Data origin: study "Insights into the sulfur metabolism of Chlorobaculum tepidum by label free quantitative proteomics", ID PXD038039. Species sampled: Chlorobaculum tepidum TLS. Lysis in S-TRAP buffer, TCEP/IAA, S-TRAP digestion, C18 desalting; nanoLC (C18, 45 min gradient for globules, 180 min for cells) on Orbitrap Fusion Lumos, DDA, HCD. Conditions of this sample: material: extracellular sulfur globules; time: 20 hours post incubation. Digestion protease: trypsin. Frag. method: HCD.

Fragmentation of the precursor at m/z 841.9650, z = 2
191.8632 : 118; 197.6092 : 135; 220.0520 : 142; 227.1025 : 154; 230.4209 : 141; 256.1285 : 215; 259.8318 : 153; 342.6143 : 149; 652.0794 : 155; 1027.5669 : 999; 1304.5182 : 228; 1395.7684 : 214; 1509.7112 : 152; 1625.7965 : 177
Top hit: STVPASIPVLQWAASR
How sure: 0.60
Peaks accounted for:
| m/z | ion |
|---|---|
| 1027.5669 | y(9) |
| 1395.7684 | y(13) |
| 256.1285 | internal PAS |